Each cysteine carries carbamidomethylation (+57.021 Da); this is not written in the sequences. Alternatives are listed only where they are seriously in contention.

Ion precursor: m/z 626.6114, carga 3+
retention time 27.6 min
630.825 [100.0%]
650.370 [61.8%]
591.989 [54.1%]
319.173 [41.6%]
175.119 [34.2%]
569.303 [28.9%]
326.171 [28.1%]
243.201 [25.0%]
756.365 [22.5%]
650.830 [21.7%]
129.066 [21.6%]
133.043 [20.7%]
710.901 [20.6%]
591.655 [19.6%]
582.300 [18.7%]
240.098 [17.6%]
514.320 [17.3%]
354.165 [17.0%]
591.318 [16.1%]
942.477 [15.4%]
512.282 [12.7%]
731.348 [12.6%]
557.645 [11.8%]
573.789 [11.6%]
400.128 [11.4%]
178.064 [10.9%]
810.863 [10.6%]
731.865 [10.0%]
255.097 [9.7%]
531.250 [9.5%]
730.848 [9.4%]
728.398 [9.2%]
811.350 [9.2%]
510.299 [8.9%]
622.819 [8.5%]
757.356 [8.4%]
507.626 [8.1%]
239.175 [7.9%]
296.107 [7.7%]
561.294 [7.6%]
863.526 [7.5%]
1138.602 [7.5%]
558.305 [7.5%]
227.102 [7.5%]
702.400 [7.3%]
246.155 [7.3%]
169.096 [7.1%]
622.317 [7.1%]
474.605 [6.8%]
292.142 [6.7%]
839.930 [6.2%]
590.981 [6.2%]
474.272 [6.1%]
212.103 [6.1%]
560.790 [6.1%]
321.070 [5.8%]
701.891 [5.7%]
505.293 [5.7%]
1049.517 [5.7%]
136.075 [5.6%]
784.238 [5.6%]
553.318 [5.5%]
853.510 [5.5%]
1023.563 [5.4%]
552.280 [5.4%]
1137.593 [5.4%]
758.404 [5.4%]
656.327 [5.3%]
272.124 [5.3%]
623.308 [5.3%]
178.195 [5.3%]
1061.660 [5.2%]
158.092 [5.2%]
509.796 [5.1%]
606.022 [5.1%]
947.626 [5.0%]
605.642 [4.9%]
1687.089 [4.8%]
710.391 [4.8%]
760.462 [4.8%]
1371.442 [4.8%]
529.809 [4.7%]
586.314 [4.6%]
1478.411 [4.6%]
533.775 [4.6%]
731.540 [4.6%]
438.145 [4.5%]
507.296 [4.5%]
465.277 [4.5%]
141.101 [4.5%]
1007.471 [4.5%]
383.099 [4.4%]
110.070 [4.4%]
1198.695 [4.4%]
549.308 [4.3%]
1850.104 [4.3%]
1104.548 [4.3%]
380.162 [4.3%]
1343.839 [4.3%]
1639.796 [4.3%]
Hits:
1. EQCCYNCGK[Dimethyl]PGHLAR, good, 85%
Mods: dimethylation on K9 | Elemental formula: C76H120N26O24S3 | Precursor mass error: -0.4 ppm | Backbone bonds with an ion: 10 of 14 | Protein: CCHC-type zinc finger nucleic acid binding protein (Cnbp, P53996) | Location: 96-110 | Species: Mus musculus | Stretches of unproven order: E1-Q2, G8-K9, G11-L13
Peak labels: imm(H) 110.07 | imm(C(cam)) 133.04 | imm(Y) 136.08 | y1-NH3 158.09 | y1 175.12 | b2-H2O 240.10 | y2 246.16 | int(PGH) 292.14 | b3-H2O 400.13 | int(CYN) 438.15 | y9++ 512.28 | y5 553.32 | y10-NH3++ 560.79 | y10-NH3++ isotope 561.29 | y10++ 569.30 | y6 650.37 | y11++ 650.83 | y12++ 730.85 | y12++ isotope 731.35 | y13++ 810.86 | y8 863.53 | y9 1023.56 | y10 1137.59 | y10 isotope 1138.60

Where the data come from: Organism of origin: Mus musculus. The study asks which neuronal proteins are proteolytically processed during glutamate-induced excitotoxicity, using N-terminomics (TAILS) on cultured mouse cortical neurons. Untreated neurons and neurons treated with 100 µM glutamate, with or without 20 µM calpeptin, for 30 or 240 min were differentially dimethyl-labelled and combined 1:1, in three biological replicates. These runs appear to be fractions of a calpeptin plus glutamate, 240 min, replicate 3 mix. The sample: strain: C57BL/6; material: primary cortical neurons (embryonic, 7 days in vitro); medium: neurobasal medium with B27; extract: N-terminal peptide enrichment (TAILS); fraction: fraction 2. Protein cleavage by trypsin. Mass spectrometer LTQ Orbitrap, fragmentation HCD.